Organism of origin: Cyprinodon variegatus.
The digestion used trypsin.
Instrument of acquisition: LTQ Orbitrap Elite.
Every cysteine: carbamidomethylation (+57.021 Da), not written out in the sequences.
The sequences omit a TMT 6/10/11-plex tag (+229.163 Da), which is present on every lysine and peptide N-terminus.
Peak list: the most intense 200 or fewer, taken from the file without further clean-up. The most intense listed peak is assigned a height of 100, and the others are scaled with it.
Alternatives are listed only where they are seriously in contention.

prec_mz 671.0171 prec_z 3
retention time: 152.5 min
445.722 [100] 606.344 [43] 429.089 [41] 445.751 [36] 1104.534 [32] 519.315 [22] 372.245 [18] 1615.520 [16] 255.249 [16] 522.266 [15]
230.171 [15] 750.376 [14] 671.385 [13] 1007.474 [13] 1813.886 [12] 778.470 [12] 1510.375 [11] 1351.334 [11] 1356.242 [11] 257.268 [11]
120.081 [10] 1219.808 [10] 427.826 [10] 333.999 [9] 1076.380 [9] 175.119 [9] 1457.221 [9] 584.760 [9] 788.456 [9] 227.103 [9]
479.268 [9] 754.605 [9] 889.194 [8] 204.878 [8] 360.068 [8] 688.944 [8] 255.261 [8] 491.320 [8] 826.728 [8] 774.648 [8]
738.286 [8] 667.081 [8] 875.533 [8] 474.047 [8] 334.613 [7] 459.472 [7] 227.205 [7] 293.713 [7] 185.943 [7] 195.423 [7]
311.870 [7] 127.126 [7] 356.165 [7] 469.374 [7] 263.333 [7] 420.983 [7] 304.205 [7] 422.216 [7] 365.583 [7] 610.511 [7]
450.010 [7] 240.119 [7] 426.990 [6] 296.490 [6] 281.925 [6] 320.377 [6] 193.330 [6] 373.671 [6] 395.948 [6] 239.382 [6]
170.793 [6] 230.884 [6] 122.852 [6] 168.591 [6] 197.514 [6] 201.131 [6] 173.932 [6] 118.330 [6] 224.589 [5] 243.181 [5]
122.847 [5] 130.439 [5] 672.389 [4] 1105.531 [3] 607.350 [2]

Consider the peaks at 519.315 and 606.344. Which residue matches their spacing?
Gap 87.029: serine (S), residue mass 87.032.

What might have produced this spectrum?
* AAFSLSTPEQIDEAFR: high

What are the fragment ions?
175.119 y1, 522.266 y4, 750.376 y6, 1007.474 y8, 1104.534 y9, 372.245 b2, 519.315 b3, 606.344 b4, 788.456 b6-H2O, 491.320 a3, 120.081 Imm-F, 230.171 tag ion, 127.126 reporter ion, 607.350 b4 iso1, 1105.531 y9 iso1

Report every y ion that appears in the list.
y1, y4, y6, y8 and y9.

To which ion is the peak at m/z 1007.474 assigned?
Peak at m/z 1007.474, assigned y8: the last 8 residues (EQIDEAFR), charge 1+.

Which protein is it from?
Kynurenine/alpha-aminoadipate aminotransferase, mitochondrial (A0A3Q2FW11), residues 400 to 415.